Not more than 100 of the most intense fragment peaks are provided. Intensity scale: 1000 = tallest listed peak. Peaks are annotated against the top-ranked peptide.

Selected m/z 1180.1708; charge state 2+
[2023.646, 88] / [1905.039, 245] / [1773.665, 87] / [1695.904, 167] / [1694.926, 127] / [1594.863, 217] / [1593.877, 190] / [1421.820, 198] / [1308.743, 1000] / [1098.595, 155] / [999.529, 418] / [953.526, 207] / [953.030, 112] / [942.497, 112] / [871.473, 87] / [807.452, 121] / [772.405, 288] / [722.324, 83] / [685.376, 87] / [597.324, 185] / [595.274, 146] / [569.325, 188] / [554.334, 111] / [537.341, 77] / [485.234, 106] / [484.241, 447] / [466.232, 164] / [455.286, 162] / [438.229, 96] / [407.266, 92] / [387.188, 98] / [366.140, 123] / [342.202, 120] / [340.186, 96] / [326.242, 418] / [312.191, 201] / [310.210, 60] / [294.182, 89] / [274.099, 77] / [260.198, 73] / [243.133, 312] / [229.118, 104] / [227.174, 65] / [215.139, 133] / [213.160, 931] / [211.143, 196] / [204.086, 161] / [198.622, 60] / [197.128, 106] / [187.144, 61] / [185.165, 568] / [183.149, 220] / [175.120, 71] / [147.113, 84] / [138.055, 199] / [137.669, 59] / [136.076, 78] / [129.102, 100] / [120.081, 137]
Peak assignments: immonium F = 120.081 | y1-H2O = 129.102 | y1 = 147.113 | internal PL-CO = 183.149 | a2 = 185.165 | internal LT-CO = 187.144 | internal LT-H2O = 197.128 | internal PL = 211.143 | b2 = 213.160 | internal LT = 215.139 | internal IL = 227.174 | internal DL = 229.118 | internal LE = 243.133 | y2 = 260.198 | internal PLT-H2O = 294.182 | internal PIV = 310.210 | internal PLT = 312.191 | b3 = 326.242 | internal LEP = 340.186 | internal LTGD = 387.188 | y3 = 407.266 | b4 = 455.286 | internal PLTGD = 484.241 | internal PIVGAV = 537.341 | y4 = 554.334 | internal PLTGDL = 597.324 | y5 = 685.376 | y6 = 772.405 | y7 = 871.473 | y8 = 942.497 | y18²⁺ = 953.030 | y18²⁺ iso1 = 953.526 | y9 = 999.529 | y10 = 1098.595 | y12 = 1308.743 | y13 = 1421.820 | y15 = 1593.877 | y16 = 1694.926 | y18 = 1905.039
Potential peptides:
1) VILEPLTGDLPIVGAVSMFFIK, probability 99%
Error: -0.1 ppm
Bonds covered: 17 of 21
Protein match: Extended synaptotagmin-1 (Esyt1, Q3U7R1)
Residues: 235-256
Organism: Mus musculus
Residues whose order the peaks leave open: V1-I2, P5-L6, G8-D9, P11-I12

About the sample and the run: The biological material was derived from Mus musculus. Sample details: genotype: wild type; material: bladder; extract: integral membrane fraction (carbonate-extracted); time: adult. Protease used: trypsin.